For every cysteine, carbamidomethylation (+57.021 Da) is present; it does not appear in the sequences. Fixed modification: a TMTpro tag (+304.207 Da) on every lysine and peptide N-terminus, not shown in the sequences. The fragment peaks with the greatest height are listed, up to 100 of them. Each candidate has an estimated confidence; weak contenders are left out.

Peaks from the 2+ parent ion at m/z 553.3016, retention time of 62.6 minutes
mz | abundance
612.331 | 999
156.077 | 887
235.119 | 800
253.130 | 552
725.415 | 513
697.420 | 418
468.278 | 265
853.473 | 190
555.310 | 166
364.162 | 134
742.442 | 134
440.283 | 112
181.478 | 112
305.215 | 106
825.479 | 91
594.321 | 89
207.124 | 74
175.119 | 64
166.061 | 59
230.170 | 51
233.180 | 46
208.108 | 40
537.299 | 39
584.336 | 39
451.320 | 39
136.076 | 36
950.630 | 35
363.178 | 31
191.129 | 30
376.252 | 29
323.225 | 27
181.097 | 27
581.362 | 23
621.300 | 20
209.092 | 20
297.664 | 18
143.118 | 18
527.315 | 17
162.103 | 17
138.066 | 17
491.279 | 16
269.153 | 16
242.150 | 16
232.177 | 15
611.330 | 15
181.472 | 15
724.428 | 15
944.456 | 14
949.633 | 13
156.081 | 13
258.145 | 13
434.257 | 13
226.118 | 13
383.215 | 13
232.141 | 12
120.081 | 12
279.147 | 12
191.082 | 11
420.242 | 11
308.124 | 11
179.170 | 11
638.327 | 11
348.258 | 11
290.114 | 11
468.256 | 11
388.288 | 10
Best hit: YSGLQPH
Estimated probability: 99%
Elemental formula: C44[13C]7H77N11[15N]2O14
Monoisotopic mass: 1104.5888 Da
Mass error: -0.2 ppm
Matched intensity: 83%
Source protein: C-1-tetrahydrofolate synthase, cytoplasmic (Mthfd1, Q922D8)
Protein's organism: Mus musculus
Neutral mass: 1104.589 Da
Peptide ends: one end was not made by the enzyme
Peak assignments:
156.077	y1
253.130	y2
638.327	y6
468.278	b1
555.310	b2
612.331	b3
725.415	b4
853.473	b5
138.066	y1-H2O
235.119	y2-H2O
363.178	y3-H2O
364.162	y3-NH3
621.300	y6-NH3
537.299	b2-H2O
594.321	b3-H2O
440.283	a1
527.315	a2
584.336	a3
697.420	a4
825.479	a5
226.118	QP internal
242.150	LQ internal
258.145	SGL internal
136.076	imm(Y)
305.215	intact tag

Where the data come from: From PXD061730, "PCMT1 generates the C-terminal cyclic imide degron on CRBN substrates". The study covers Homo sapiens and Mus musculus. Sample details: run type: fraction series; material: hippocampus; tmt channels: wild type and Crbn knockout mice (4 each); fraction: 7. enzyme=trypsin. The instrument in this experiment was Orbitrap Eclipse; ions were fragmented by HCD.